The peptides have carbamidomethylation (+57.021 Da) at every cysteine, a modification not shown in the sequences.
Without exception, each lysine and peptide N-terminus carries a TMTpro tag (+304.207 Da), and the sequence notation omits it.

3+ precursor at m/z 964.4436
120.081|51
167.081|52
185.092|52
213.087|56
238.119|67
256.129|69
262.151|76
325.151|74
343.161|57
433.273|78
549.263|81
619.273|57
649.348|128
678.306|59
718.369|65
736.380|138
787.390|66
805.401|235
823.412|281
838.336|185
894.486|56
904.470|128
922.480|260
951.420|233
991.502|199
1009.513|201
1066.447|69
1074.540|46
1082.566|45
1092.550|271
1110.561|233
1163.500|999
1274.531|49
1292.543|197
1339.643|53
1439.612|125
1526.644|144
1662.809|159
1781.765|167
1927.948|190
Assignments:
immonium F: 120.081
int(PS-H2O): 167.081
int(PS): 185.092
int(PD): 213.087
int(PSA-H2O): 238.119
int(PSA): 256.129
y_2: 262.151
int(PSAS): 343.161
b_1: 433.273
y_5: 549.263
int(PSASFE): 619.273
b_3: 649.348
y_6: 678.306
b_4-H2O: 718.369
b_4: 736.380
b_5-H2O: 805.401
b_5: 823.412
y_7: 838.336
a_6: 894.486
b_6-H2O: 904.470
b_6: 922.480
y_8: 951.420
b_7-H2O: 991.502
b_7: 1009.513
y_9: 1066.447
a_8: 1082.566
b_8-H2O: 1092.550
b_8: 1110.561
y_10: 1163.500
y_11-H2O: 1274.531
y_11: 1292.543
y_12: 1439.612
y_13: 1526.644
y_16: 1781.765
Putative peptide: QSESSVSTPSASFEPDICESAESR
Confidence in the match: very strong
Molecular formula: C112[13C]7H188N30[15N]2O49S
Mass error: -0.3 ppm
Matched intensity: 90%
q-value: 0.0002
Protein match: UBX domain-containing protein 4 (Ubxn4, Q5HZY0)
Residues: 126-149
Organism: Rattus norvegicus
Precursor neutral mass: 2890.309 Da

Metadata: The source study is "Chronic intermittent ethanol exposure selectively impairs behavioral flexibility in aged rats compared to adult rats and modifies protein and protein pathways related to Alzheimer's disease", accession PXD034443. Species sampled: Rattus norvegicus. The sample: material: hippocampus; time: young adult (8 weeks old at start); tmt mix: ethanol gavage and water gavage rats; fraction: 5. Peptides were produced with trypsin as the protease. Analysis was carried out on Q Exactive HF.